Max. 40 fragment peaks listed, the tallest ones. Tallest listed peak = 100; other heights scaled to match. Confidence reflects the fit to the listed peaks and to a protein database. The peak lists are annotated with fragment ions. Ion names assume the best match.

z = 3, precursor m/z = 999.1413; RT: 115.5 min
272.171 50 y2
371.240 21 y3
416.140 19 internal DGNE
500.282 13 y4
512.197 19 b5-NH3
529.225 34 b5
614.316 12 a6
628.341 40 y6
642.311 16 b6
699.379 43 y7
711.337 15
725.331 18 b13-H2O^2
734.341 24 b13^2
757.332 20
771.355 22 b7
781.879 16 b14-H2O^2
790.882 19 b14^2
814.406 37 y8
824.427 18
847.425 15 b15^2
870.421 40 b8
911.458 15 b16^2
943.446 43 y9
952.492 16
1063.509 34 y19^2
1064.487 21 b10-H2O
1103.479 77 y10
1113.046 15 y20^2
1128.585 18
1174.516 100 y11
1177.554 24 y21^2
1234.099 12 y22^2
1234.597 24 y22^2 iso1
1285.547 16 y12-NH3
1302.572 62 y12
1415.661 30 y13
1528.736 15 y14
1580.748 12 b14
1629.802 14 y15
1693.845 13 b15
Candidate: IDGNEIEVPDHFTLLQAC[Carbamidomethyl]EDAGAEVPR
Estimated confidence: 99%
Modified residues: carbamidomethylation on C18
Chemical formula: C128H199N35O46S
Theoretical neutral mass: 2994.4029 Da
Error: -0.3 ppm
Matched intensity: 92%
Observed mass: 2994.402 Da

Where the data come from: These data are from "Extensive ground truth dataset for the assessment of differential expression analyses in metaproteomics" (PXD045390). The sample was digested using trypsin. Instrument: Orbitrap Exploris 480 (fragmentation by HCD).